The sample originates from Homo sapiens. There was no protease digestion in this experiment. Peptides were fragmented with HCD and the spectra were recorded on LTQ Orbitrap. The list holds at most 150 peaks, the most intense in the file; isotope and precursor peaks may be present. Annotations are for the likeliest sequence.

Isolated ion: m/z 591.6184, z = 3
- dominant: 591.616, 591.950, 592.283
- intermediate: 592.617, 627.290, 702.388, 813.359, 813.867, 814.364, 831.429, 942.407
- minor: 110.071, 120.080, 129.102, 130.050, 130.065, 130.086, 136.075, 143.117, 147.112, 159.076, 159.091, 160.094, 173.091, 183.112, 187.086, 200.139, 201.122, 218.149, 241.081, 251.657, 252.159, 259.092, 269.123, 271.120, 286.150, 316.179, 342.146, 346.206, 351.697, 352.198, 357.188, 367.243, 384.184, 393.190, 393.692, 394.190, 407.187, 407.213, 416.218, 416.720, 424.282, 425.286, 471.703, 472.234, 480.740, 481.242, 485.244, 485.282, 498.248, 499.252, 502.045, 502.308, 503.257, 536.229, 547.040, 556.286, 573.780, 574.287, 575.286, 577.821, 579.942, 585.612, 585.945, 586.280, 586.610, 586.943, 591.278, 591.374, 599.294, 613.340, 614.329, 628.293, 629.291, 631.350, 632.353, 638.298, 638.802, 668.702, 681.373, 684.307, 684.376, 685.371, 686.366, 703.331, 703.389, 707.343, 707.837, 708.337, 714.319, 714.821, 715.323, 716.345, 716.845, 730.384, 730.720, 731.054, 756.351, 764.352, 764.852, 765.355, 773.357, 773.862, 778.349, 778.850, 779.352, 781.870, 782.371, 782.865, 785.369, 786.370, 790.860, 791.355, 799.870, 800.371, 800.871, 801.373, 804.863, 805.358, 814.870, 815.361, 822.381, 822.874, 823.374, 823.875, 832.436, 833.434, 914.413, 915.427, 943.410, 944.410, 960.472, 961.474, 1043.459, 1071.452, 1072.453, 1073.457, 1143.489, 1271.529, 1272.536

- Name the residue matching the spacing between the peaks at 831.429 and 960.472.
  Between the peaks lies a gap of 129.043, matching glutamate (E), for which the residue mass is 129.043.

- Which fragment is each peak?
  147.112 (y1 +K), 218.149 (y2 +A), 346.206 (y3 +Q), 502.308 (y4 +R), 251.657 (y4++), 631.350 (y5 +E), 316.179 (y5++), 702.388 (y6 +A), 351.697 (y6++), 831.429 (y7 +E), 416.218 (y7++), 960.472 (y8 +E), 480.740 (y8++), 573.780 (y9++ +W), 638.298 (y10++ +E), 716.345 (y11++ +R), 781.870 (y12++ +M), 342.146 (b3 +(pyro)-QVM), 498.248 (b4 +R), 627.290 (b5 +E), 407.187 (b6++ +W), 942.407 (b7 +E), 1071.452 (b8 +E), 536.229 (b8++), 1271.529 (b10 +AE), 714.319 (b11++ +R), 778.349 (b12++ +Q), 129.102 (y1-H2O), 130.086 (y1-NH3), 200.139 (y2-H2O), 201.122 (y2-NH3), 485.282 (y4-NH3), 613.340 (y5-H2O), 614.329 (y5-NH3), 684.376 (y6-H2O), 407.213 (y7-H2O++), 707.343 (y11-H2O++), 707.837 (y11-NH3++), 773.357 (y12-NH3++), 804.863 (b13-H2O++), 805.358 (b13-NH3++), 183.112 (a2), 599.294 (a5), 914.413 (a7), 1043.459 (a8), 585.612 (precursor-H2O+++), 585.945 (precursor-NH3+++), 591.616 (precursor+++), 241.081 (EE-H2O internal), 259.092 (EE internal), 286.150 (RE internal), 357.188 (AER internal), 485.244 (AERQ internal), 159.091 (Imm-W), 160.094 (Imm-W iso1), 252.159 (y4++ iso1), 352.198 (y6++ iso1), 416.720 (y7++ iso1), 481.242 (y8++ iso1), 499.252 (b4 iso1), 574.287 (y9++ iso1), 586.280 (precursor-NH3+++ iso1), 586.610 (precursor-NH3+++ iso2), 586.943 (precursor-NH3+++ iso3), 591.950 (precursor+++ iso1), 592.283 (precursor+++ iso2), 592.617 (precursor+++ iso3), 628.293 (b5 iso1), 629.291 (b5 iso2), 632.353 (y5 iso1), 638.802 (y10++ iso1), 703.389 (y6 iso1), 708.337 (y11-NH3++ iso1), 714.821 (b11++ iso1), 715.323 (b11++ iso2), 716.845 (y11++ iso1), 773.862 (y12-NH3++ iso1), 778.850 (b12++ iso1), 779.352 (b12++ iso2), 782.371 (y12++ iso1), 782.865 (y12++ iso2), 832.436 (y7 iso1), 833.434 (y7 iso2), 943.410 (b7 iso1), 944.410 (b7 iso2), 961.474 (y8 iso1), 1072.453 (b8 iso1), 1073.457 (b8 iso2), 1272.536 (b10 iso1)

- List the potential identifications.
  (pyro)-QVMREWEEAERQAK (prob. 0.99)

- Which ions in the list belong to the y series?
  y1, y2, y3, y4, y5, y6, y7, y8, y9, y10, y11 and y12.

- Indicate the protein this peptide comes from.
  Amyloid-beta precursor protein (APP, P05067), residues 408 to 421.

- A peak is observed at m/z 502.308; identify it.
  Peak m/z 502.308 -> y4: the last 4 residues (RQAK), charge 1+.

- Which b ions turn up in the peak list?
  b3, b4, b5, b6, b7, b8, b10, b11 and b12.